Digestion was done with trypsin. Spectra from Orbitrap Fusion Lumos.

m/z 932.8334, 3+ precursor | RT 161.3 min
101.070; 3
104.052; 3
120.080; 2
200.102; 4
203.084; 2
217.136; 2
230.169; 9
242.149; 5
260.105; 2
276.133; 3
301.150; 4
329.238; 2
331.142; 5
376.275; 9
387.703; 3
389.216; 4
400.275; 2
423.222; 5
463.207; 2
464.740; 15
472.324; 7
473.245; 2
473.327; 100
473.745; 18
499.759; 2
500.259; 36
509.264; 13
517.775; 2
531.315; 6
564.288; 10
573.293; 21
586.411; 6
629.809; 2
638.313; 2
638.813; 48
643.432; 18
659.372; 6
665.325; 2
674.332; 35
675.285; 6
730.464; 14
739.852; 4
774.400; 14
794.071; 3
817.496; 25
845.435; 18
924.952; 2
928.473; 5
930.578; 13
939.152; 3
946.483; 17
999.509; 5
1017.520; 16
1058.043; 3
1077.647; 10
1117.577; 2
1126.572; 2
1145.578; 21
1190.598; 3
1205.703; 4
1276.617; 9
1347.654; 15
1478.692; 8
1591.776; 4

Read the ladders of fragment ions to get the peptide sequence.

Converting the precursor at m/z 932.8334 (3+) to neutral mass gives 2795.478 Da.

y ladder, starting at 19.018 for water plus a proton, read from the C-terminus:
y1 376.275: +357.257 = K(+229.16)
y2 473.327: +97.052 = P
y3 586.411: +113.084 = L/I
y4 643.432: +57.021 = G
y5 730.464: +87.032 = S
y6 817.496: +87.032 = S
y7 930.578: +113.082 = L/I
y8 1077.647: +147.069 = F
y9 1205.703: +128.056 = Q
Gap from the last y ion to MH+: 1590.78 = an open gap

In the b series, reading runs from the N-terminus and begins at a proton (1.007):
b1 329.238: +328.231 = V with the terminal +229.16
b2 400.275: +71.037 = A
b3 531.315: +131.040 = M
b4 659.372: +128.057 = Q
b5 774.400: +115.028 = D
b6 845.435: +71.035 = A
b7 946.483: +101.048 = T
b8 1017.520: +71.037 = A
b9 1145.578: +128.058 = Q
b10 1276.617: +131.039 = M
b11 1347.654: +71.037 = A
b12 1478.692: +131.038 = M
b13 1591.776: +113.084 = L/I

The matched sequence, [+229.1629]-VAMQDATAQMAMLQFISSGLPK[+229.1629], has a theoretical mass of 2795.479 Da. The mass differences alone cannot distinguish L from I.

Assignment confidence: 99%
Assignments: [(376.28, "y1"), (473.33, "y2"), (586.41, "y3"), (643.43, "y4"), (730.46, "y5"), (817.50, "y6"), (930.58, "y7"), (1077.65, "y8"), (1205.70, "y9"), (329.24, "b1"), (400.28, "b2"), (531.32, "b3"), (659.37, "b4"), (774.40, "b5"), (845.44, "b6"), (946.48, "b7"), (1017.52, "b8"), (1145.58, "b9"), (1276.62, "b10"), (1347.65, "b11"), (1478.69, "b12"), (1591.78, "b13"), (1190.60, "y20-NH3++"), (928.47, "b7-H2O"), (999.51, "b8-H2O"), (1117.58, "a9"), (200.10, "AQ internal"), (203.08, "AM internal"), (242.15, "LQ internal"), (260.11, "MQ internal"), (276.13, "QF internal"), (301.15, "TAQ internal"), (331.14, "AMQ internal"), (389.22, "LQF internal"), (101.07, "Q immonium"), (104.05, "M immonium"), (120.08, "F immonium"), (230.17, "cleaved tag")]